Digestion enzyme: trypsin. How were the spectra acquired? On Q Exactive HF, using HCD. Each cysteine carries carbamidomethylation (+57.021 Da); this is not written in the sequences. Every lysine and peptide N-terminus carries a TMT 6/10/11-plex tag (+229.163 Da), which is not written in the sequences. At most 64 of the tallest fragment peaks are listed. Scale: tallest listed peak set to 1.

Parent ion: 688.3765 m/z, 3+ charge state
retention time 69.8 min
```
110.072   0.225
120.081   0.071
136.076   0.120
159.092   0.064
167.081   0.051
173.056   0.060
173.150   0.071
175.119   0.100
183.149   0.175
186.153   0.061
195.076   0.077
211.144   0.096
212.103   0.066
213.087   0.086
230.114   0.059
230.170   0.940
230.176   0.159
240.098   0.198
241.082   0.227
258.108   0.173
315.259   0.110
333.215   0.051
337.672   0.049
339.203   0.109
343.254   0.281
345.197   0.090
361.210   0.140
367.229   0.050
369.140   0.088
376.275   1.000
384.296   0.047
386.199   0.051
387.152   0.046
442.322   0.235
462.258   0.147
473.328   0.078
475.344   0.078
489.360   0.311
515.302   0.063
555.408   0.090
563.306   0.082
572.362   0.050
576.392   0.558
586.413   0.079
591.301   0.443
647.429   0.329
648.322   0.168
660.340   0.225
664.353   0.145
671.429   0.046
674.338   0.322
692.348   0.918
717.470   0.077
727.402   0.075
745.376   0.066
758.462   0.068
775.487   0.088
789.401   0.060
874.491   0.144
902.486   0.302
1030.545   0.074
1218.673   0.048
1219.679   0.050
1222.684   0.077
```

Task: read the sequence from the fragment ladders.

The precursor at m/z 688.3765 with charge 3+ has a neutral mass of 2062.108 Da.

Reading the y ions from the C-terminus, with water plus a proton (19.018) as the start:
y1 376.275: +357.257 = K(+229.16)
y2 489.360: +113.085 = L/I
y3 576.392: +87.032 = S
y4 647.429: +71.037 = A
y5 775.487: +128.058 = Q
From the final y ion to the full peptide (MH+): 1287.63 = unidentified residues

The b series goes from the N-terminus, and its starting value is a proton (1.007):
b1 361.210: +360.203 = M with the terminal +229.16
b2 462.258: +101.048 = T
b3 591.301: +129.043 = E
b4 692.348: +101.047 = T
b5 789.401: +97.053 = P
b6 902.486: +113.085 = L/I
b7 1030.545: +128.059 = Q

The complement of y 775.487 lies 258.09 from b 1030.545: a gap consistent with E + E

Together the steps give MTETPLQ<gap 258.09>QASLK, with each open stretch written as its mass. L = Leu or Ile.

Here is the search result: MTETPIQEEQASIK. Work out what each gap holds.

The gap of 258.09 is EE, calculated 258.085.
The peptide's calculated mass is 2062.102 Da.

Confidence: 99%
Assignments:
mz,ion
376.275,y1+
489.360,y2+
576.392,y3+
647.429,y4+
775.487,y5+
361.210,b1+
462.258,b2+
591.301,b3+
692.348,b4+
789.401,b5+
902.486,b6+
1030.545,b7+
758.462,y5-NH3+
674.338,b4-H2O+
333.215,a1+
563.306,a3+
664.353,a4+
874.491,a6+
183.149,int(PI-CO)
211.144,int(PI)
230.114,int(QE-CO)
240.098,int(QE-H2O)
258.108,int(QE)
339.203,int(PIQ)
369.140,int(QEE-H2O)
387.152,int(QEE)
230.170,tag ion